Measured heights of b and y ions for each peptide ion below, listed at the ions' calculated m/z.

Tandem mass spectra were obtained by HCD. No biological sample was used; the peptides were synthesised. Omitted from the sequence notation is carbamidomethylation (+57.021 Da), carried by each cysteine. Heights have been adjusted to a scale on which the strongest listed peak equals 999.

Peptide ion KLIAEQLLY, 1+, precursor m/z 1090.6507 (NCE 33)
909.577, 512 b(8)
796.493, 999 b(7)
683.409, 783 b(6)
536.308, 17 y(4)
426.307, 412 b(4)
408.249, 8 y(3)
355.270, 442 b(3)
295.165, 53 y(2)
242.186, 143 b(2)
182.081, 13 y(1)

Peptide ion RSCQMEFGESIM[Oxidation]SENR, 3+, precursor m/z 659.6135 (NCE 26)
1212.477, 138 b(10)
1185.521, 156 y(10)
1125.445, 232 b(9)
1038.452, 373 y(9)
996.403, 234 b(8)
981.431, 133 y(8)
939.381, 389 b(7)
852.388, 540 y(7)
792.313, 809 b(6)
765.356, 265 y(6)
663.270, 269 b(5)
652.272, 999 y(5)
606.742, 141 b(10) 2+
593.264, 38 y(10) 2+
563.226, 39 b(9) 2+
532.230, 305 b(4)
519.730, 37 y(9) 2+
505.237, 475 y(4)
498.705, 159 b(8) 2+
470.194, 105 b(7) 2+
426.698, 61 y(7) 2+
418.204, 68 y(3)
396.660, 150 b(6) 2+
383.182, 116 y(6) 2+
326.640, 137 y(5) 2+
289.162, 124 y(2)
175.119, 58 y(1)

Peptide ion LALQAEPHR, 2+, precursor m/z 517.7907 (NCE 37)
921.490, 130 y(8)
860.462, 4 b(8)
850.453, 308 y(7)
737.369, 595 y(6)
609.310, 999 y(5)
538.273, 231 y(4)
497.308, 11 b(5)
461.249, 12 y(8) 2+
426.271, 10 b(4)
425.730, 35 y(7) 2+
409.231, 879 y(3)
369.188, 39 y(6) 2+
312.178, 51 y(2)
305.159, 4 y(5) 2+
298.213, 65 b(3)
185.128, 569 b(2)
175.119, 354 y(1)

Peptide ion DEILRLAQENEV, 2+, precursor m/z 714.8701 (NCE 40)
1184.663, 26 y(10)
1182.611, 123 b(10)
1071.579, 83 y(9)
1068.568, 301 b(9)
958.495, 81 y(8)
939.526, 416 b(8)
811.467, 368 b(7)
740.430, 202 b(6)
627.346, 550 b(5)
471.245, 75 b(4)
361.172, 24 y(3)
358.161, 333 b(3)
247.129, 23 y(2)
245.077, 999 b(2)
118.086, 127 y(1)

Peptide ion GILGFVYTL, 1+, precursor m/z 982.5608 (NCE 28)
851.466, 197 b(8)
812.455, 77 y(7)
750.419, 257 b(7)
699.371, 30 y(6)
642.350, 52 y(5)
587.355, 845 b(6)
495.281, 64 y(4)
488.287, 999 b(5)
396.213, 241 y(3)
341.218, 386 b(4)
284.197, 178 b(3)
233.150, 260 y(2)
171.113, 98 b(2)
132.102, 12 y(1)

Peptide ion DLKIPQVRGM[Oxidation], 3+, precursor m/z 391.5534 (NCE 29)
816.440, 61 y(7)
703.356, 705 y(6)
695.409, 51 b(6)
606.303, 246 y(5)
567.350, 114 b(5)
529.313, 29 y(9) 2+
478.244, 999 y(4)
475.793, 25 b(8) 2+
472.771, 253 y(8) 2+
470.297, 778 b(4)
408.723, 57 y(7) 2+
379.176, 344 y(3)
357.213, 216 b(3)
352.181, 808 y(6) 2+
348.208, 23 b(6) 2+
284.179, 18 b(5) 2+
229.118, 123 b(2)
223.075, 59 y(2)
166.053, 52 y(1)

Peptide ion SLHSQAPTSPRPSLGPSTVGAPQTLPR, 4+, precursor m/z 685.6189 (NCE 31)
1162.596, 13 b(11)
1126.621, 12 y(11)
1039.589, 19 y(10)
1015.027, 78 b(21) 2+
979.508, 93 b(20) 2+
950.997, 31 b(19) 2+
938.542, 67 y(9)
909.442, 20 b(9)
901.463, 215 b(18) 2+
850.939, 102 b(17) 2+
839.473, 767 y(8)
823.435, 7 b(25) 3+
822.410, 28 b(8)
782.452, 92 y(7)
758.897, 568 b(15) 2+
730.386, 125 b(14) 2+
711.415, 999 y(6)
673.844, 28 b(13) 2+
653.341, 33 b(20) 3+
634.334, 8 b(19) 3+
630.328, 14 b(12) 2+
624.310, 234 b(6)
614.362, 113 y(5)
612.341, 6 y(12) 2+
601.311, 8 b(18) 3+
581.802, 26 b(11) 2+
567.629, 7 b(17) 3+
553.273, 78 b(5)
538.618, 18 b(16) 3+
506.267, 23 b(15) 3+
486.303, 194 y(4)
469.775, 26 y(9) 2+
455.225, 26 b(9) 2+
425.214, 57 b(4)
411.709, 13 b(8) 2+
391.730, 49 y(7) 2+
385.256, 49 y(3)
361.185, 14 b(7) 2+
356.211, 829 y(6) 2+
338.182, 135 b(3)
312.659, 6 b(6) 2+
307.685, 8 y(5) 2+
272.172, 139 y(2)
201.123, 25 b(2)
175.119, 28 y(1)

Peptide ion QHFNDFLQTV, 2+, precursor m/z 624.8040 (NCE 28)
1030.474, 571 b(8)
902.416, 841 b(7)
789.331, 847 b(6)
642.263, 188 b(5)
451.711, 156 b(7) 2+
395.169, 153 b(6) 2+
219.134, 999 y(2)
118.086, 228 y(1)

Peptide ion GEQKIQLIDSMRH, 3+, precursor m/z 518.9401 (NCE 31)
1112.595, 23 b(10)
1112.588, 23 y(9)
1025.563, 7 b(9)
999.504, 30 y(8)
910.536, 7 b(8)
797.452, 308 b(7)
758.361, 267 y(6)
700.372, 25 b(12) 2+
684.874, 106 y(11) 2+
684.367, 275 b(6)
645.277, 999 y(5)
620.845, 91 y(10) 2+
556.801, 33 b(10) 2+
556.798, 33 y(9) 2+
556.309, 106 b(5)
530.250, 280 y(4)
500.256, 18 y(8) 2+
455.771, 6 b(8) 2+
443.225, 94 b(4)
443.218, 94 y(3)
436.226, 31 y(7) 2+
399.229, 50 b(7) 2+
379.684, 89 y(6) 2+
342.687, 97 b(6) 2+
323.142, 85 y(5) 2+
315.130, 61 b(3)
312.178, 28 y(2)
278.658, 6 b(5) 2+
265.629, 87 y(4) 2+
222.116, 3 b(4) 2+
187.071, 166 b(2)
156.077, 139 y(1)

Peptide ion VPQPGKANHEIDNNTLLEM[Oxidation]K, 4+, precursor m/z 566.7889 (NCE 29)
864.937, 42 b(16) 2+
864.450, 24 y(7)
808.395, 186 b(15) 2+
757.871, 487 b(14) 2+
750.407, 152 y(6)
736.856, 48 y(12) 2+
700.849, 381 b(13) 2+
649.359, 613 y(5)
643.828, 129 b(12) 2+
586.315, 77 b(11) 2+
547.263, 23 y(9) 2+
539.266, 207 b(15) 3+
536.275, 999 y(4)
529.773, 63 b(10) 2+
505.583, 100 b(14) 3+
491.573, 40 y(12) 3+
479.261, 29 b(5)
467.569, 28 b(13) 3+
423.191, 211 y(3)
325.187, 151 b(3)
325.183, 151 y(5) 2+
294.148, 256 y(2)
268.641, 43 y(4) 2+
197.128, 98 b(2)
147.113, 73 y(1)